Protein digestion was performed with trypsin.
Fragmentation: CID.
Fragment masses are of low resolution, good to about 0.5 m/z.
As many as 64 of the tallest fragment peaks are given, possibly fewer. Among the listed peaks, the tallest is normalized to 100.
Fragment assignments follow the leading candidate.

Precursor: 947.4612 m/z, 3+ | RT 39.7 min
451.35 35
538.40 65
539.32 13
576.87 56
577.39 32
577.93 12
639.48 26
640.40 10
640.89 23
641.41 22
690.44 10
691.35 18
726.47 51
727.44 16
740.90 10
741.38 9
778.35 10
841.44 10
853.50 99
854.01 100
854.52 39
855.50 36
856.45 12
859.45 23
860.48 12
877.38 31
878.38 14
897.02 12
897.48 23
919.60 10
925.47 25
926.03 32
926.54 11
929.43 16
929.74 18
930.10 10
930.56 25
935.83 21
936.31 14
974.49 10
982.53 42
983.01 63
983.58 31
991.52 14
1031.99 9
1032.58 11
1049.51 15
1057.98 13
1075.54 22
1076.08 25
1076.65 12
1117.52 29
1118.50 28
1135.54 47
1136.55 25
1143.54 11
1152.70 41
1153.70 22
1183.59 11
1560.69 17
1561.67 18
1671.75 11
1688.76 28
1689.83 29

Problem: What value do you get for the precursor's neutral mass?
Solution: 2839.362 Da = 3 × (m/z − 1.00728).

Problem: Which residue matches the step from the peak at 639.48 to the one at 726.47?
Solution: The gap amounts to 86.99; the matching residue is serine (S) at residue mass 87.03.

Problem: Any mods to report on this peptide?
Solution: Yes, this peptide carries a TMTpro tag on K25.

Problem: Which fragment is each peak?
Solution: 451.35 -> y1, 538.40 -> y2, 639.48 -> y3, 726.47 -> y4, 855.50 -> y5, 1152.70 -> y8, 576.87 -> y8++, 640.89 -> y9++, 740.90 -> y11++, 853.50 -> y13++, 897.02 -> y14++, 925.47 -> y15++, 982.53 -> y16++, 1031.99 -> y17++, 1075.54 -> y18++, 1183.59 -> y20++, 691.35 -> b7, 778.35 -> b8, 877.38 -> b9, 991.52 -> b10, 1135.54 -> b12, 1560.69 -> b16, 1688.76 -> b17, 1057.98 -> b21++, 859.45 -> b9-H2O, 974.49 -> b10-NH3, 1117.52 -> b12-H2O, 1671.75 -> b17-NH3, 539.32 -> y2 iso1, 640.40 -> y3 iso1, 727.44 -> y4 iso1, 856.45 -> y5 iso1, 860.48 -> b9-H2O iso1, 878.38 -> b9 iso1, 1136.55 -> b12 iso1, 1153.70 -> y8 iso1, 1561.67 -> b16 iso1, 1689.83 -> b17 iso1

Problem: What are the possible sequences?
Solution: DTSATSQSVNGSPQAEQPSLESTSK[TMTpro]
Probability correct: 99%

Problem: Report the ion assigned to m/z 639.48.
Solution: m/z 639.48 corresponds to y3, i.e. the last 3 residues (TSK), charge 1+.

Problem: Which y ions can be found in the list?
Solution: y1, y2, y3, y4, y5, y8, y9, y11, y13, y14, y15, y16, y17, y18 and y20.

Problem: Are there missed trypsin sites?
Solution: None were missed.

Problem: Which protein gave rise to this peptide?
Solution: Zinc finger C3HC-type protein 1 (ZC3HC1, Q86WB0), residues 51 to 75.